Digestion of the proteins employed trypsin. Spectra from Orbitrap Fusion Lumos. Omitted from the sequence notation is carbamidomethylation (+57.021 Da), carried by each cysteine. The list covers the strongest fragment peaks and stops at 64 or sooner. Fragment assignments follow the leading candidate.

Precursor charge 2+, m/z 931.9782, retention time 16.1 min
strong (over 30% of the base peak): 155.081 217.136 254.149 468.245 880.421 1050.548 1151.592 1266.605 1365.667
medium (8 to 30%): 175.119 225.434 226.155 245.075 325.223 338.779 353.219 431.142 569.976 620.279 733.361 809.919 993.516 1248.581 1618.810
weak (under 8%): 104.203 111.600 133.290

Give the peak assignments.
175.119 y1 +R | 620.279 y5 | 733.361 y6 +I | 880.421 y7 +F | 993.516 y8 +L | 1050.548 y9 +G | 1151.592 y10 +T | 1266.605 y11 +D | 1365.667 y12 +V | 1618.810 y15 +PGV | 809.919 y15 2+ | 1248.581 y11-H2O | 217.136 a2 | 155.081 int. PG | 254.149 int. PGV | 353.219 int. PGVV | 468.245 int. PGVVD

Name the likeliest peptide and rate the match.
MIPGVVDTGLFINMAER (99%)

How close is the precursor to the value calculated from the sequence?
The expected m/z is 931.9788, making the error -0.6 ppm.